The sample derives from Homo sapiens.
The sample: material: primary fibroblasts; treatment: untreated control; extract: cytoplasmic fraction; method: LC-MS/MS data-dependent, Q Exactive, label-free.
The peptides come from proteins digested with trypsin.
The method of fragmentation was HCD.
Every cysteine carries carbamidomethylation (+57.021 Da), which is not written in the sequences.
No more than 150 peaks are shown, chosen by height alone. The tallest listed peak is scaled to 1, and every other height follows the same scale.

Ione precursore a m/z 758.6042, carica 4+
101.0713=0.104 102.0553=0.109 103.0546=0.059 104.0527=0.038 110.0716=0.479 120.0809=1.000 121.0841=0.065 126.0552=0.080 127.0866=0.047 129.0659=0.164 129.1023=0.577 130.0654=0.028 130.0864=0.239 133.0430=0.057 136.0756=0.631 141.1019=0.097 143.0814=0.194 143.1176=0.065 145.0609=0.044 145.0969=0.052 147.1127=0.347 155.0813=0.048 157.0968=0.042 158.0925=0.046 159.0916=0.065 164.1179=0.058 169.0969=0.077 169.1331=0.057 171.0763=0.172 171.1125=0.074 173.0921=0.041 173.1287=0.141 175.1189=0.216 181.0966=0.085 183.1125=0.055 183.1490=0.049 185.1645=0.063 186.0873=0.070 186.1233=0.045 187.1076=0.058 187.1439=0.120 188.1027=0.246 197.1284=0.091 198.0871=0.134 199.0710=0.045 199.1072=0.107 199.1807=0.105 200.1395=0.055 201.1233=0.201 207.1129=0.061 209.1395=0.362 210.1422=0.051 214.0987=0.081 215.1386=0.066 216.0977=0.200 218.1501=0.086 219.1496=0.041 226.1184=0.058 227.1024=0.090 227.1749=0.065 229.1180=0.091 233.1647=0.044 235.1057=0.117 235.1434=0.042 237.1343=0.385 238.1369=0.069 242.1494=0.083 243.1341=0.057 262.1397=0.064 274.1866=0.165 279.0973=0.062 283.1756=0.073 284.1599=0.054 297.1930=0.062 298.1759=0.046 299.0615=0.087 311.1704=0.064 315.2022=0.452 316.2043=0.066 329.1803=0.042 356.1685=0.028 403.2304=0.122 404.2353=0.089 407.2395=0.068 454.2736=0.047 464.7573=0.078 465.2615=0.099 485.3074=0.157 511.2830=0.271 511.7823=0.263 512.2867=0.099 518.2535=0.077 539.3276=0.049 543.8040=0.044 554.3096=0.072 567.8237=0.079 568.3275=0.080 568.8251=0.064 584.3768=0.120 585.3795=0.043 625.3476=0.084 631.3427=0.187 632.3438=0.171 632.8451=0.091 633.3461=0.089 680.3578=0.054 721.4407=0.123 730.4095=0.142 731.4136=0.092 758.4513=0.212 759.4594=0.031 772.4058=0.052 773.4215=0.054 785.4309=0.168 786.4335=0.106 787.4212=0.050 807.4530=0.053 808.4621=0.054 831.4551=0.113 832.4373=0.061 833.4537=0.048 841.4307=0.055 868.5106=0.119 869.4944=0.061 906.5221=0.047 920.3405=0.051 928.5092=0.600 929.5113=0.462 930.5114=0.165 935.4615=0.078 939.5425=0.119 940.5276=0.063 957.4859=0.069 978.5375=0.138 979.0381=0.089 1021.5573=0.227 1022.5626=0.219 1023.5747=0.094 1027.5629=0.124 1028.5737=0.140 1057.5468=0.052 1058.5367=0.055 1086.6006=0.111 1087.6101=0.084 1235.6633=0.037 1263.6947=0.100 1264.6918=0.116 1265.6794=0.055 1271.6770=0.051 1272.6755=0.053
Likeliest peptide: NTLSLMHSCGM[Oxidation]YDFSGQFAFHVGLPAK (55%); alternatively NTLSLM[Oxidation]HSCGMYDFSGQFAFHVGLPAK (35%)
Too few site-determining ions to place the modification firmly.
Neutral mass: 3030.388 Da
Peak assignments for the leading candidate: 101.0713 immonium Q, 104.0527 immonium M, 110.0716 immonium H, 120.0809 immonium F, 121.0841 immonium F isotope, 129.1023 y1-H2O, 130.0864 y1-NH3, 133.0430 immonium C(cam), 136.0756 immonium Y, 147.1127 y1, 188.1027 a2, 198.0871 b2-H2O, 199.0710 b2-NH3, 200.1395 y2-H2O, 201.1233 y2-NH3, 216.0977 b2, 218.1501 y2, 297.1930 y3-H2O, 298.1759 y3-NH3, 311.1704 b3-H2O, 315.2022 y3, 316.2043 y3 isotope, 329.1803 b3, 407.2395 int(HVGL), 485.3074 y5, 511.2830 b5-H2O, 512.2867 b5-H2O isotope, 543.8040 y10++, 584.3768 y6, 585.3795 y6 isotope, 721.4407 y7, 868.5106 y8, 939.5425 y9, 1086.6006 y10, 1087.6101 y10 isotope